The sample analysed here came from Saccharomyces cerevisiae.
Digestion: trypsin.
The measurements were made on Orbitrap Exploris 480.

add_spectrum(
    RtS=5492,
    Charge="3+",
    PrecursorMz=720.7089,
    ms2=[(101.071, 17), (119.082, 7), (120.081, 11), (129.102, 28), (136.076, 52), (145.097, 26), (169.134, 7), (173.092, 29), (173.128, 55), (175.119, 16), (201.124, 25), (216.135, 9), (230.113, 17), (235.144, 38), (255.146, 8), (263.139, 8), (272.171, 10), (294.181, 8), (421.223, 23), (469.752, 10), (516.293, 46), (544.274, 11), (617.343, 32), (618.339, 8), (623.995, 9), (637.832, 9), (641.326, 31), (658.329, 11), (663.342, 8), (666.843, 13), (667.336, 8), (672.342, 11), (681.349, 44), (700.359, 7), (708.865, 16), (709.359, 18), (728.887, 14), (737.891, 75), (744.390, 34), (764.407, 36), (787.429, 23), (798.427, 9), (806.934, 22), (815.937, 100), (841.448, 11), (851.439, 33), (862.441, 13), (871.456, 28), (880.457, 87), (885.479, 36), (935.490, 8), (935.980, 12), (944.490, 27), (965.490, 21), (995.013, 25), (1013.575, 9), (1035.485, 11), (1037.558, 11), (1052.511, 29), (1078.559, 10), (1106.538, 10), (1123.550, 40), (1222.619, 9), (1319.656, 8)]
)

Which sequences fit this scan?
TVSKAQEPPVASNSFTPFPR
Confidence in the match: firm
Lower-ranked matches: nothing close

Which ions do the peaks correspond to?
101.071 (Q immonium), 120.081 (F immonium), 173.128 (a2), 175.119 (y1), 201.124 (b2), 216.135 (internal-SK), 235.144 (b5-18^2), 255.146 (y2-17), 272.171 (y2), 294.181 (internal-PPV), 421.223 (b8^2), 469.752 (b9^2), 516.293 (y4), 617.343 (y5), 700.359 (y13-17^2), 708.865 (y13^2), 744.390 (b7), 764.407 (y6), 841.448 (b8), 851.439 (y7), 862.441 (b17-18^2), 935.980 (b18-18^2), 965.490 (y8), 1035.485 (y9-17), 1037.558 (b10), 1052.511 (y9), 1106.538 (y10-17), 1123.550 (y10), 1222.619 (y11), 1319.656 (y12)

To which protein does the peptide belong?
Dihydrolipoyllysine-residue succinyltransferase component of 2-oxoglutarate dehydrogenase complex, mitochondrial (KGD2, P19262), residues 214 to 233.